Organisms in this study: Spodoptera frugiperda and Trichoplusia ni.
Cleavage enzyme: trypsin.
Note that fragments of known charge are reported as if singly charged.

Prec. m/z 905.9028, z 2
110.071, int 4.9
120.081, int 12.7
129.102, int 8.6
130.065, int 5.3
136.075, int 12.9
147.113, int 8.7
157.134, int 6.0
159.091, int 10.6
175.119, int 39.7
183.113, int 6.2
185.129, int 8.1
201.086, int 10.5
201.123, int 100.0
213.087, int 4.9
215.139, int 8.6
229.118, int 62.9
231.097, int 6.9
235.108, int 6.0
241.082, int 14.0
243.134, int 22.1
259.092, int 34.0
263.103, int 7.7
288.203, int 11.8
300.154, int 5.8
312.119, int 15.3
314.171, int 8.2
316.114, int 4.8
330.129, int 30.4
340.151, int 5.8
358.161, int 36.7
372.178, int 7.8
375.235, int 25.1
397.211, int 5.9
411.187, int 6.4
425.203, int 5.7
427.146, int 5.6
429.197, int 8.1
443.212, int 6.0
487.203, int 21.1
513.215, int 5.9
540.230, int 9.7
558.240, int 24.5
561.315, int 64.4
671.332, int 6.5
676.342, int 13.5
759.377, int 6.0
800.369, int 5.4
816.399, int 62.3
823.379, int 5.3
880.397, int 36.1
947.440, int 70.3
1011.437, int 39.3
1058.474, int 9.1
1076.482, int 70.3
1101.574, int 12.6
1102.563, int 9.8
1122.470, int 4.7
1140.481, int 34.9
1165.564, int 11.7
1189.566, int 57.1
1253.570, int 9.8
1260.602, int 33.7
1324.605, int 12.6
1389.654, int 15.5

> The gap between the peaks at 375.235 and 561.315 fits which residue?
With a residue mass of 186.079, tryptophan (W) matches the gap of 186.080.

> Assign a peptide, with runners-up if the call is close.
DLEEALEMGM(+15.99)DWSLR
Posterior probability: 0.99
Could also be: none

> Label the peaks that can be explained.
157.134  int. AL-CO
159.091  W immonium
175.119  y1
185.129  int. AL
201.086  int. EA
201.123  a2
215.139  int. LE-CO
229.118  b2
231.097  int. EE-CO
241.082  int. EE-H2O
243.134  int. LE
259.092  int. EE
288.203  y2
312.119  int. EEA-H2O
314.171  int. EAL
330.129  int. EEA
340.151  b3-H2O
358.161  b3
372.178  int. LEE
375.235  y3
443.212  int. LEEA
487.203  b4
540.230  b5-H2O
558.240  b5
561.315  y4
671.332  b6
676.342  y5
759.377  y6-CH4SO
800.369  b7
816.399  y7-CH4SO
823.379  y6
880.397  y7
947.440  y8-CH4SO
1011.437  y8
1076.482  y9-CH4SO
1122.470  y9-H2O
1140.481  y9
1189.566  y10-CH4SO
1253.570  y10
1260.602  y11-CH4SO
1324.605  y11
1389.654  y12-CH4SO

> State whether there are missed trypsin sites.
None present.

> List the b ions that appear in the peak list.
b2, b3, b4, b5, b6 and b7.